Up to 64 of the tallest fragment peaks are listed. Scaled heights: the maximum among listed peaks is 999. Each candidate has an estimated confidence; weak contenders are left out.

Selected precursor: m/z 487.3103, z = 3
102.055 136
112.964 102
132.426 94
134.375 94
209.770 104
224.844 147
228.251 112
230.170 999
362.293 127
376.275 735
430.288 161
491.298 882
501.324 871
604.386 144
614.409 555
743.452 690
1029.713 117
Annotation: 102.055 = imm(E) | 230.170 = tag ion | 376.275 = y1 | 430.288 = b2 | 491.298 = y2 | 501.324 = b3 | 604.386 = y3 | 614.409 = b4 | 743.452 = b5
Sequence: (+229.16)-SLAIELLDK(+229.16) (prob. 99%)
Mods: a TMT 6/10/11-plex tag on the N-terminus and a TMT 6/10/11-plex tag on K9 | Chemical formula: C61[13C]8H120N12[15N]2O19 | Theoretical neutral mass: 1458.9063 Da | Precursor mass error: +1.9 ppm | Explained intensity: 85% | Cleavages seen: 7 of 8 | From protein: Mitogen-activated protein kinase kinase kinase kinase 3 (MAP4K3, Q8IVH8) | Residues: 280-288 | Organism: Homo sapiens

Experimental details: The biological material was derived from Homo sapiens. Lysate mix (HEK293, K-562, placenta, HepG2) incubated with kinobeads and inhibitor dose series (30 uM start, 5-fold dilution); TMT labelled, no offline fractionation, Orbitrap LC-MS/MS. Sample conditions: material: lysate mix of HEK293, K-562, HepG2 cells and placenta; method: kinobeads pull-down, TMT labelled. The peptides come from proteins digested with trypsin.